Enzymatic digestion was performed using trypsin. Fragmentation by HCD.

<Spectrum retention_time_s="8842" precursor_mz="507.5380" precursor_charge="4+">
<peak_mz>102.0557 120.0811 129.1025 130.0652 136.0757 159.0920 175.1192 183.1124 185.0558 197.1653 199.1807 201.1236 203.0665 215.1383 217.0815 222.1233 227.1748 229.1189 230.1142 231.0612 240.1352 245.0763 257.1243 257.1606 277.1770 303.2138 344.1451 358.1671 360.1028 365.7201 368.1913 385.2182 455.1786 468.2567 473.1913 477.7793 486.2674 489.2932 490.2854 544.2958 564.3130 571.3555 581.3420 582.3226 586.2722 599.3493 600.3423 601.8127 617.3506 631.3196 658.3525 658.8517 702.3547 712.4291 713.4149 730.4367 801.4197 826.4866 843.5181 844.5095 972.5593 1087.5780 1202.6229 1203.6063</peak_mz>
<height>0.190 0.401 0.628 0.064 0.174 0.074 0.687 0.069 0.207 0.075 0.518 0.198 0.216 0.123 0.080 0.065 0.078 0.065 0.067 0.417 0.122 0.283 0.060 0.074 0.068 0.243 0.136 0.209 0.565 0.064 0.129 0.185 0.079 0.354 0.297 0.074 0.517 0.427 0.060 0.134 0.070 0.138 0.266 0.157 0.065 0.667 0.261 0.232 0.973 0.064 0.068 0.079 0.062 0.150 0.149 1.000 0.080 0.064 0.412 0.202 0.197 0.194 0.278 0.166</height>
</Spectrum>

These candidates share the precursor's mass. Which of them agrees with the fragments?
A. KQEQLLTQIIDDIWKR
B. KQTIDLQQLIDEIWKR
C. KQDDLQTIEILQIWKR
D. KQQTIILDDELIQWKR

It's D: KQQTIILDDELIQWKR. Count of matched b and y ions: 4 for A, 4 for B, 7 for C and 18 for D.

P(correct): 99%
Explained peaks: y5 at 730.44; y4 at 617.35; y1 at 175.12; b5 at 599.35; DDE internal at 360.10; II-28 internal at 199.18; b4 at 486.27; y3 at 489.29; DD internal at 231.06; y6 at 843.52; b2-18^2+ at 120.08; b4-18 at 468.26; DE internal at 245.08; y9 at 1202.62; b5-18 at 581.34; y2 at 303.21; y9^2+ at 601.81; DD-28 internal at 203.07; LD-28 internal at 201.12; y7 at 972.56; y8 at 1087.58; Imm-E at 102.06; b3 at 385.22; b5-17 at 582.32; b6 at 712.43; y5-17 at 713.41; a5 at 571.36; LDD internal at 344.15; y8^2+ at 544.30; b3-17 at 368.19; TI internal at 215.14; b2-17 at 240.14; DE-28 internal at 217.08; y10^2+ iso1 at 658.85; II internal at 227.17; Imm-W at 159.09; b2 at 257.16; y7-18^2+ at 477.78; y10^2+ at 658.35; QT internal at 230.11; LD internal at 229.12; y5^2+ at 365.72; y6-17 at 826.49; QQ internal at 257.12